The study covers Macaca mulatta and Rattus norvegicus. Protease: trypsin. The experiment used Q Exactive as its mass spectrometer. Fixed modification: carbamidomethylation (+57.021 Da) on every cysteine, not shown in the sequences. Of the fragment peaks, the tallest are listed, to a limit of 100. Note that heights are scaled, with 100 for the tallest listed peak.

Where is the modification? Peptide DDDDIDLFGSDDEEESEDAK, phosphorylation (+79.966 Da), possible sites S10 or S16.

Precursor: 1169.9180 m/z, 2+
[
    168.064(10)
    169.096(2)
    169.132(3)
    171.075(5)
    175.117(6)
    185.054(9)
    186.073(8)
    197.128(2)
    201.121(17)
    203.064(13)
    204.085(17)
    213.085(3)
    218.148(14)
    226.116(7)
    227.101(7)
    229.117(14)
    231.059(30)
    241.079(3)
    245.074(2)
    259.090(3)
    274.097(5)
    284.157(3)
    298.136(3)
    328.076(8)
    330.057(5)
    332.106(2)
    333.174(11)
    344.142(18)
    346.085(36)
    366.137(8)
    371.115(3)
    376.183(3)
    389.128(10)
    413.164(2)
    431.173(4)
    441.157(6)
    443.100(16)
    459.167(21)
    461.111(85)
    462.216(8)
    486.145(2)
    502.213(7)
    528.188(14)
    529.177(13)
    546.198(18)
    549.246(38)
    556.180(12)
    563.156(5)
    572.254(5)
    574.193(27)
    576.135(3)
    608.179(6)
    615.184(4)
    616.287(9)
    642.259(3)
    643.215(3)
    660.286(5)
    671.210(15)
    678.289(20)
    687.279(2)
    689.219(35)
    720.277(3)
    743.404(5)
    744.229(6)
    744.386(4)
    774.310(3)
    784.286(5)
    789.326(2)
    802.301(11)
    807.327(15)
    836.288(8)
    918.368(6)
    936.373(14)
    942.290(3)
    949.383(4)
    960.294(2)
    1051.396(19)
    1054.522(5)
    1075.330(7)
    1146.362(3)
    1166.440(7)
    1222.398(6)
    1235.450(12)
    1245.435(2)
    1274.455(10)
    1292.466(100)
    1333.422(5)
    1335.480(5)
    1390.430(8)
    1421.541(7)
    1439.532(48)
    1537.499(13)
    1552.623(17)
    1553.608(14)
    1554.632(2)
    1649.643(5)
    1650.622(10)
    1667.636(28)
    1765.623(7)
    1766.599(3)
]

With the modification on S10 there is a fit to y5 at 549.246, y6 at 678.289 and y9 at 1051.396; with it on S16 there is not. Site: S10. Peptide: DDDDIDLFGS(+79.97)DDEEESEDAK.

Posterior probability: 0.99
Labelled peaks: 201.12 is y2-NH3, 203.06 is a2, 218.15 is y2, 229.12 is int DI, 231.06 is b2, 241.08 is int EE-H2O, 245.07 is int DE, 259.09 is int EE, 328.08 is b3-H2O, 332.11 is int SED, 333.17 is y3, 344.14 is int DDI, 346.09 is b3, 376.18 is int DLF, 443.10 is b4-H2O, 459.17 is int DDDI, 461.11 is b4, 462.22 is y4, 546.20 is a5, 549.25 is y5, 556.18 is b5-H2O, 574.19 is b5, 660.29 is y6-H2O, 671.21 is b6-H2O, 678.29 is y6, 689.22 is b6, 720.28 is y13-H3PO4++, 774.31 is a7, 784.29 is b7-H2O, 789.33 is y7-H2O, 802.30 is b7, 807.33 is y7, 918.37 is y8-H2O, 936.37 is y8, 1051.40 is y9, 1235.45 is y11-H3PO4, 1292.47 is y12-H3PO4, 1333.42 is y11, 1390.43 is y12, 1439.53 is y13-H3PO4, 1537.50 is y13, 1552.62 is y14-H3PO4, 1667.64 is y15-H3PO4, 1765.62 is y15